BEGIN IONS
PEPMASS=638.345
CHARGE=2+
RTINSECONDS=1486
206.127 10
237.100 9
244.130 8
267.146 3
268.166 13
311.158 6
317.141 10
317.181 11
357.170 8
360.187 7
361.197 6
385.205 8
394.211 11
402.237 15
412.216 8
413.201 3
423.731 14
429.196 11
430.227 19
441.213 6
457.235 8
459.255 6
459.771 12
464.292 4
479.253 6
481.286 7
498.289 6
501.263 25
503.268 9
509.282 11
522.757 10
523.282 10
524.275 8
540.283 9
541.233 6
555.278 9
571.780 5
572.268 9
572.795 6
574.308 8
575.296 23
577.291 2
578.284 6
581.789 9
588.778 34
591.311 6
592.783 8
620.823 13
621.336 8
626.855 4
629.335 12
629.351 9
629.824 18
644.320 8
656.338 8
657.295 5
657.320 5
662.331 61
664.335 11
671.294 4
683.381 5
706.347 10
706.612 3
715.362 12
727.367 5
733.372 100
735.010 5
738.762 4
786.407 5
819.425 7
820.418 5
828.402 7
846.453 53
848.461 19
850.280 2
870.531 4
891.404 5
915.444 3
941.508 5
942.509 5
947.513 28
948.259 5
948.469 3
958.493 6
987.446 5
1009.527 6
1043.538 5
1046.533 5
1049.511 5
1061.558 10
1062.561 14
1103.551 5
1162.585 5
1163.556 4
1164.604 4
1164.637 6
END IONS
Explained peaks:
| m/z | ion |
|---|---|
| 575.30 | y5 |
| 662.33 | y6 |
| 733.37 | y7 |
| 846.45 | y8 |
| 423.73 | y8^2+ |
| 947.51 | y9 |
| 1061.56 | y10 |
| 1162.59 | y11 |
| 430.23 | b4 |
| 644.32 | y6-H2O |
| 715.36 | y7-H2O |
| 1043.54 | y10-H2O |
| 522.76 | y10-NH3^2+ |
| 572.80 | y11-H2O^2+ |
| 412.22 | b4-H2O |
| 413.20 | b4-NH3 |
| 683.38 | b7-H2O |
| 629.34 | precursor-H2O^2+ |
| 629.82 | precursor-NH3^2+ |
| 429.20 | internal PTTE |
Sequence: LTNTLASPTTEK (prob. 99%)
PTMs: none; Formula: C54H94N14O21; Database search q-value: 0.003

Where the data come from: Biological source: Flavobacterium johnsoniae. Recorded for this sample: medium: CYE medium. For digestion, trypsin was used. Source instrument: timsTOF Pro.